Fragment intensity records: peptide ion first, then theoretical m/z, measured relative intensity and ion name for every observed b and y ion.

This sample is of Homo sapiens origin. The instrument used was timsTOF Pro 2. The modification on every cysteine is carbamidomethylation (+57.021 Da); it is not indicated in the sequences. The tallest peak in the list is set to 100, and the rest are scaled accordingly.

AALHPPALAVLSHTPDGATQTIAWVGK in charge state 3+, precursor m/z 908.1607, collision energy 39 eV
303.203 54 y3+
393.224 100 b4+
489.282 39 y4+
490.277 87 b5+
560.319 64 y5+
571.340 50 b12++
639.870 55 b13++
690.393 90 b14++
771.451 49 b8+
791.405 44 y15++
842.488 24 b9+
902.509 14 y8+
941.557 43 b10+
975.016 54 b20++
1003.557 11 y9+
1117.600 32 b23++
1131.616 39 y11+
1141.673 32 b12+
1165.629 52 y23++
1343.695 21 y13+
1444.743 29 y14+

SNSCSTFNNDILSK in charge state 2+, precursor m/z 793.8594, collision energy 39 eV
289.114 100 b3+
347.229 50 y3+
460.313 67 y4+
689.383 43 y6+
803.426 45 y7+
950.494 37 y8+
1051.542 40 y9+
1138.574 81 y10+
1298.604 99 y11+
1385.637 97 y12+

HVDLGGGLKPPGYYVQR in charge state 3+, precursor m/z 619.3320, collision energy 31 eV
352.162 13 b3+
441.727 30 y7++
465.246 15 b4+
487.775 17 b10++
490.253 100 y8++
522.267 14 b5+
554.301 24 y9++
565.309 33 y4+
579.289 7 b6+
636.310 18 b7+
727.875 13 b14++
749.394 15 b8+
752.917 25 y14++
785.394 10 y6+
810.431 14 y15++
859.965 16 y16++
877.489 2 b9+
882.447 10 y7+
979.500 28 y8+
1107.595 8 y9+

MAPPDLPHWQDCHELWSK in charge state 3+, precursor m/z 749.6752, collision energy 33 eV
533.308 98 y4+
625.301 75 b6+
662.351 65 y5+
763.336 81 y11++
799.410 100 y6+
859.413 83 b8+
925.918 76 y14++
959.440 64 y7+
974.444 69 y15++
1022.970 54 y16++

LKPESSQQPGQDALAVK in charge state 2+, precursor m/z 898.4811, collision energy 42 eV
246.181 100 y2+
317.218 63 y3+
430.302 74 y4+
468.282 65 b4+
501.340 40 y5+
616.366 25 y6+
770.404 31 b7+
801.446 25 y8+
898.463 39 b8+
898.499 58 y9+
995.516 32 b9+

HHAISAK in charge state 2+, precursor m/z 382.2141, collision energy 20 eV
275.125 78 b2+
418.266 84 y4+
459.246 100 b4+
489.303 83 y5+
546.278 89 b5+
617.315 81 b6+
626.362 69 y6+

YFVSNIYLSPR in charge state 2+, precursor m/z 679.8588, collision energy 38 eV
272.172 62 y2+
311.139 38 b2+
359.204 36 y3+
410.207 33 b3+
472.288 13 y4+
635.351 66 y5+
724.366 42 b6+
748.435 18 y6+
862.478 32 y7+
887.430 28 b7+
949.510 100 y8+
1048.579 31 y9+
1195.647 17 y10+

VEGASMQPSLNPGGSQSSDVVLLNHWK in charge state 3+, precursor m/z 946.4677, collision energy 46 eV
286.140 64 b3+
444.209 68 b5+
584.294 100 y4+
649.349 39 y11++
697.378 70 y5+
703.308 64 b7+
810.462 47 y6+
862.442 73 y16++
919.463 32 y17++
1000.477 62 b10+
1068.048 86 y20++
1241.113 73 y23++

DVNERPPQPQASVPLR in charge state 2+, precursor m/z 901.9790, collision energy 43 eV
484.324 80 y4+
571.356 100 y5+
614.289 56 b5+
867.505 72 y8+
995.563 64 y9+
1092.616 57 y10+
1189.669 44 y11+

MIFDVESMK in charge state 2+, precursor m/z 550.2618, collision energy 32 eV
278.153 27 y2+
365.185 43 y3+
494.228 21 y4+
507.227 20 b4+
593.296 50 y5+
708.323 53 y6+
855.392 100 y7+
968.476 20 y8+

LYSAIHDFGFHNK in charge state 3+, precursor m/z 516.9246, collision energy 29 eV
261.156 50 y2+
277.155 20 b2+
364.187 27 b3+
398.215 21 y3+
432.704 30 y7++
435.224 19 b4+
501.233 96 y8++
545.283 24 y4+
557.775 40 y9++
576.280 29 b10++
593.294 60 y10++
602.305 46 y5+
636.810 76 y11++
718.341 85 y12++
749.373 61 y6+
864.400 100 y7+
947.462 16 b8+
1001.459 65 y8+
1004.484 20 b9+
1114.543 13 y9+
1185.580 14 y10+
1272.612 3 y11+

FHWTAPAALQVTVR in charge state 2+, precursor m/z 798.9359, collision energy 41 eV
285.135 51 b2+
471.214 67 b3+
572.262 44 b4+
602.362 52 y5+
643.299 24 b5+
715.446 34 y6+
786.483 54 y7+
954.573 100 y9+
995.510 48 b9+
1025.610 33 y10+
1126.658 55 y11+
1312.737 11 y12+